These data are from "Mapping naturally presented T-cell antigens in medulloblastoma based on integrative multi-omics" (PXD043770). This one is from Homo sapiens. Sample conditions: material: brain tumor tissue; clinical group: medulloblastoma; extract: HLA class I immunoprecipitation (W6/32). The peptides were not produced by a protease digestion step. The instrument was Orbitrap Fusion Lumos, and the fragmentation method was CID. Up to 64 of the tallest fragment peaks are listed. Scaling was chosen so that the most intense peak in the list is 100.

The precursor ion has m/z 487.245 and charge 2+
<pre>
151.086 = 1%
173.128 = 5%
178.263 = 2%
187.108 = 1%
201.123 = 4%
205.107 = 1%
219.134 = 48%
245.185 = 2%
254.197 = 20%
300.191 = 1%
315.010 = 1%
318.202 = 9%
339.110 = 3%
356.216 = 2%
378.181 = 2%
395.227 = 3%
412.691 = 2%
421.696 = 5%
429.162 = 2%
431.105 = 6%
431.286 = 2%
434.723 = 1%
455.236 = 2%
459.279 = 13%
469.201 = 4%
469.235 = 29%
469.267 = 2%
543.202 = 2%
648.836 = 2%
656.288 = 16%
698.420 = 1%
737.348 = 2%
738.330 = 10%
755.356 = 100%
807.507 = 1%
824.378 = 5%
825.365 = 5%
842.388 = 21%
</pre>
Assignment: SPDENLVSL (prob. 95%)
Intensity explained: 67%
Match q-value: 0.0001
Source protein: Protein FAM219B (FAM219B, Q5XKK7)
Protein positions: 115-123
Measured neutral mass: 972.475 Da
Stretches of unproven order: S1-E4
Annotated peaks:
b7	755.356
y2	219.134
b8	842.388
b6	656.288
b7-NH3	738.330
y3	318.202
b8-NH3	825.365
b8-H2O	824.378
y2-H2O	201.123
b5	543.202
y4	431.286
b7-H2O	737.348
b4	429.162
y3-H2O	300.191
int(VS)	187.108